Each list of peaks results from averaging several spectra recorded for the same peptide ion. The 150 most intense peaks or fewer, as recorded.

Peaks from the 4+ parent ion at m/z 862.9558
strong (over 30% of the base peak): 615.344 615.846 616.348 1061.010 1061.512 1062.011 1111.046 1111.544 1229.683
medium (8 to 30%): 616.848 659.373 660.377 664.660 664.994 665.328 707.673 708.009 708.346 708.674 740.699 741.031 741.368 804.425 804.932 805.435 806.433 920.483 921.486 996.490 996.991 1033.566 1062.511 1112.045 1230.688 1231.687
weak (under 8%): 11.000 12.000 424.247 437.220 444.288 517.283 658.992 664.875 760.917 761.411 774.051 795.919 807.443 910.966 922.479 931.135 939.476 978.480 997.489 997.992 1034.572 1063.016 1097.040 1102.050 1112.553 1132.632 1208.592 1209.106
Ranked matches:
- WHLPLGAVVHPLAESPDGDEVPVINFGSAGVIR	0.90
PTMs: none | Molecular formula: C158H242N42O45 | Residues whose order the peaks leave open: W1-L3, P4-E14, P16-D19, G27-A29, G30-R33
Matched peaks: 444.288 = y4, 659.373 = y7, 806.433 = y8, 920.483 = y9, 1033.566 = y10, 517.283 = y10++, 1132.632 = y11, 1229.683 = y12, 615.344 = y12++, 664.875 = y13++, 437.220 = b3, 760.917 = b14++, 804.425 = b15++, 996.490 = b19++, 664.660 = b19+++, 1061.010 = b20++, 707.673 = b20+++, 740.699 = b21+++, 1208.592 = b23++, 424.247 = internal-PVIN, 615.846 = y12++ isotope, 616.348 = y12++ 2nd isotope, 616.848 = y12++ 3rd isotope, 660.377 = y7 isotope, 664.994 = b19+++ isotope, 665.328 = b19+++ 2nd isotope, 708.009 = b20+++ isotope, 708.346 = b20+++ 2nd isotope, 708.674 = b20+++ 3rd isotope, 741.031 = b21+++ isotope, 741.368 = b21+++ 2nd isotope, 761.411 = b14++ isotope, 804.932 = b15++ isotope, 805.435 = b15++ 2nd isotope, 807.443 = y8 isotope, 921.486 = y9 isotope, 922.479 = y9 2nd isotope, 996.991 = b19++ isotope, 997.489 = b19++ 2nd isotope, 997.992 = b19++ 3rd isotope, 1034.572 = y10 isotope, 1061.512 = b20++ isotope, 1062.011 = b20++ 2nd isotope, 1062.511 = b20++ 3rd isotope, 1209.106 = b23++ isotope, 1230.688 = y12 isotope, 1231.687 = y12 2nd isotope

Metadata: This sample is of Zea mays origin. Peptide fragmentation: CID.